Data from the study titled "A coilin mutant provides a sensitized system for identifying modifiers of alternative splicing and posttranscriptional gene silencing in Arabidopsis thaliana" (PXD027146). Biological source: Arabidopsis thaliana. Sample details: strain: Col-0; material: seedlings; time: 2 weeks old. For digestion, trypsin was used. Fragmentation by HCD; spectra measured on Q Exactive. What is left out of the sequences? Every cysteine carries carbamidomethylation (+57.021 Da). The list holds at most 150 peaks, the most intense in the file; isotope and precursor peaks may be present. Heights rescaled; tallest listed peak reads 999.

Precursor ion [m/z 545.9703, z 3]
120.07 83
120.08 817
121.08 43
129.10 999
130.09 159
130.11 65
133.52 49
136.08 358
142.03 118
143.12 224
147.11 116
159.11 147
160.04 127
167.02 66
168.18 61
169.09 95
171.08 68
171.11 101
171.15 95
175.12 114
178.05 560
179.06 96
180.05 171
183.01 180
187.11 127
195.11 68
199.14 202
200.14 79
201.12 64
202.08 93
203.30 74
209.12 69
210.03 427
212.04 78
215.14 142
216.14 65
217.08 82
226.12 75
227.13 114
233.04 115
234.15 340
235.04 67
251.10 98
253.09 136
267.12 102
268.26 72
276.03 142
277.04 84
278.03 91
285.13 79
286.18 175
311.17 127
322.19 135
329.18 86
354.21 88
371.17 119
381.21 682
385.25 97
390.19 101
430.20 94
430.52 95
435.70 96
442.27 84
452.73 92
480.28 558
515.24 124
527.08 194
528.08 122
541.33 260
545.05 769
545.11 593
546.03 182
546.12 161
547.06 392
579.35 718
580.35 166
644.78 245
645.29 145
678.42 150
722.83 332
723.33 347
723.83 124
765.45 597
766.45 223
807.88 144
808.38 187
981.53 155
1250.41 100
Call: AKEIVNSESVVVFSK
Posterior probability: 99%
Could also be: none found
Modifications: none | Molecular formula: C73H122N18O24 | Calculated monoisotopic mass: 1634.8879 Da | Precursor error: +0.7 ppm | Matched intensity: 39% | Bond coverage: 12 of 14 | Source protein: Glutaredoxin-C2 (GRXC2, Q9FNE2) | Protein positions: 6-20 | Protein's organism: Arabidopsis thaliana | Measured neutral mass: 1634.889 Da | Residues whose order the peaks leave open: A1-K2, S7-E8
Annotated peaks: 120.08 immonium F, 121.08 immonium F 13C, 129.10 y1-H2O, 130.09 y1-NH3, 130.11 y1-H2O 13C, 147.11 y1, 200.14 b2, 216.14 y2-H2O, 234.15 y2, 286.18 SVV internal, 311.17 b3-H2O, 329.18 b3, 381.21 y3, 385.25 SVVV internal, 430.20 VNSE internal, 442.27 b4, 480.28 y4, 541.33 b5, 579.35 y5, 580.35 y5 13C, 678.42 y6, 765.45 y7, 981.53 y9